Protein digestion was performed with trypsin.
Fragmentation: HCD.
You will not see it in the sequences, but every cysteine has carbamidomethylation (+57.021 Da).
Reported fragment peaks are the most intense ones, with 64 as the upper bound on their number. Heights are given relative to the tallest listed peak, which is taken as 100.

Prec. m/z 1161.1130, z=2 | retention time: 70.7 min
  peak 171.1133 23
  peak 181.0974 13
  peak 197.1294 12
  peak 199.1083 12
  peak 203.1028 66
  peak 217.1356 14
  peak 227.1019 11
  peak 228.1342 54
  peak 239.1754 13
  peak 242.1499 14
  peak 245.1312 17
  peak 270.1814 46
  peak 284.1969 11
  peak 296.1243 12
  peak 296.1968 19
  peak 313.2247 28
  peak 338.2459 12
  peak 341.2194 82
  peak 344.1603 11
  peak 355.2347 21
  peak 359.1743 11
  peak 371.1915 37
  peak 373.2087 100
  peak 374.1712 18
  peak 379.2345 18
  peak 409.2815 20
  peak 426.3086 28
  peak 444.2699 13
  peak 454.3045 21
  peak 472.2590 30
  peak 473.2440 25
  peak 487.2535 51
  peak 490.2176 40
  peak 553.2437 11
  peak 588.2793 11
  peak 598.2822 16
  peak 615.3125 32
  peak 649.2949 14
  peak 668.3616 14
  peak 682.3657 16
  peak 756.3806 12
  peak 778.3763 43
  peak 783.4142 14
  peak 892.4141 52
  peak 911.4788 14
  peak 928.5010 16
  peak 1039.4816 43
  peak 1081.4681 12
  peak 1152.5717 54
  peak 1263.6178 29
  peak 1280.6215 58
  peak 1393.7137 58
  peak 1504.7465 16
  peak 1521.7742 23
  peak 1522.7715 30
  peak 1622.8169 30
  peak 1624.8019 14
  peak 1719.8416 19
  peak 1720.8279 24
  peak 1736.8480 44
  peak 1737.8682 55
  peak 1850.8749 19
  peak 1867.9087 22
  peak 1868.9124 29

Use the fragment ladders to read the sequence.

Precursor m/z = 1161.1130, charge = 2+, neutral mass = 2320.211 Da.

y ions, from the C-terminus, starting at water plus a proton (19.018):
y? 373.2087: +354.1909 = an open gap
y? 487.2535: +114.0448 = N
y? 615.3125: +128.0590 = Q
y? 778.3763: +163.0638 = Y
y? 892.4141: +114.0378 = N
y? 1039.4816: +147.0675 = F
y? 1152.5717: +113.0901 = L/I
y? 1280.6215: +128.0498 = Q
y? 1393.7137: +113.0922 = L/I
y? 1521.7742: +128.0605 = Q
y? 1622.8169: +101.0427 = T
y? 1736.8480: +114.0311 = N
MH+ minus the last y ion: 584.37 = an open gap

b series (read from the N-terminus; start 1.007, a proton):
b2 171.1133: +170.1060 = a gap, perhaps A + V, or G + L/I
b3 270.1814: +99.0681 = V
b4 341.2194: +71.0380 = A
b5 454.3045: +113.0851 = L/I
b? 928.5010: +474.1965 = an open gap

The complement of y 1736.8480 lies 131.07 from b 454.3045: M

Reading, N- to C-terminus: [170.1060]VALMNTQLQLFNYQN[354.1909] (unresolved stretches are given as masses). Each L may be isoleucine.

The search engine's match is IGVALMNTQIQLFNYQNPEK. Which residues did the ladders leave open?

170.1060 Da is IG, whose residues add up to 170.106.
354.1909 Da is PEK, whose residues add up to 354.190.
Total: 2320.189 Da calculated, 2320.211 Da from the precursor.

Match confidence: 90%
Peak assignments: 171.1133 [b2], 199.1083 [int. PE-CO], 217.1356 [int. LM-CO], 227.1019 [int. PE], 228.1342 [int. GVA], 242.1499 [int. QI], 245.1312 [int. LM], 270.1814 [b3], 284.1969 [int. VAL], 313.2247 [a4], 341.2194 [b4], 344.1603 [int. NTQ], 355.2347 [int. IQL], 359.1743 [int. LMN], 373.2087 [y3], 426.3086 [a5], 454.3045 [b5], 487.2535 [y4], 553.2437 [int. FNYQ], 598.2822 [y5-NH3], 615.3125 [y5], 682.3657 [b7-NH3], 778.3763 [y6], 783.4142 [b8-NH3], 892.4141 [y7], 911.4788 [b9-NH3], 928.5010 [b9], 1039.4816 [y8], 1152.5717 [y9], 1263.6178 [y10-NH3], 1280.6215 [y10], 1393.7137 [y11], 1504.7465 [y12-NH3], 1521.7742 [y12], 1522.7715 [y12 iso1], 1622.8169 [y13], 1719.8416 [y14-NH3], 1736.8480 [y14], 1850.8749 [y15-NH3], 1867.9087 [y15], 1868.9124 [y15 iso1]